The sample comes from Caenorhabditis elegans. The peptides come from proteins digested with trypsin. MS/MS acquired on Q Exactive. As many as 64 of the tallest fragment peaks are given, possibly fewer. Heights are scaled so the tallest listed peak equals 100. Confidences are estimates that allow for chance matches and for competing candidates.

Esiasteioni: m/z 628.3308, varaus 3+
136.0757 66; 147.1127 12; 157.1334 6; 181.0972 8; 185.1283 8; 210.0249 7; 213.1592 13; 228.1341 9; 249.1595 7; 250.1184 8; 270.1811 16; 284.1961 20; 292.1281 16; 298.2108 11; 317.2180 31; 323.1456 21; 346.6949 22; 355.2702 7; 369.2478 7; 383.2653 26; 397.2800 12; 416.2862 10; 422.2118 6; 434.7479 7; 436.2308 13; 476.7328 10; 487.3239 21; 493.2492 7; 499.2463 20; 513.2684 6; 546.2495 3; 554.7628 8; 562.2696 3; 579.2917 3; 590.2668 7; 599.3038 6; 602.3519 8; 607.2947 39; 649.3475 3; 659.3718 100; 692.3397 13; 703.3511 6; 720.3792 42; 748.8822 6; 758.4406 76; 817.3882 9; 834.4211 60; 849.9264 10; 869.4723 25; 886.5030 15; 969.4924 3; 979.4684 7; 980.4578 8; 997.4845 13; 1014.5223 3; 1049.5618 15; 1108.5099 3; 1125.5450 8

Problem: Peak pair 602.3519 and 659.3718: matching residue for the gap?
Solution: The interval measures 57.0199 and matches glycine (G), residue mass 57.0215.

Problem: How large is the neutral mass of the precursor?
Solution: It comes to 1881.971 Da, via (m/z − 1.00728) × 3.

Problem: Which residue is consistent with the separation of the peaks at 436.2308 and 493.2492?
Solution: That is a gap of 57.0184, so it matches glycine (G) (residue mass 57.0215).

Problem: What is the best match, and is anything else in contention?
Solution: NAHLGNINYQVGDAVGLK
Est. probability: 99%

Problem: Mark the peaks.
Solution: 659.3718 y7+, 758.4406 y8+, 136.0757 immonium Y, 834.4211 b8+, 720.3792 b7+, 607.2947 b6+, 317.2180 y3+, 869.4723 y9-NH3+, 487.3239 y5+, 323.1456 b3+, 499.2463 b9++, 270.1811 internal-VGL, 292.1281 internal-YQ, 886.5030 y9+, 1049.5618 y10+, 997.4845 b9+, 436.2308 b4+, 147.1127 y1+, 416.2862 y4+, 817.3882 b8-NH3+, 228.1341 internal-NI, 602.3519 y6+, 1125.5450 b10+, 980.4578 b9-NH3+, 554.7628 b10-NH3++, 493.2492 b5+, 434.7479 y9-H2O++, 590.2668 b6-NH3+, 979.4684 b9-H2O+, 703.3511 b7-NH3+, 422.2118 internal-HLGN, 1108.5099 b10-NH3+, 969.4924 a9+

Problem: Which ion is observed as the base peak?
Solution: m/z 659.3718 is labelled y7+, which refers to the last 7 residues (GDAVGLK), charge 1+.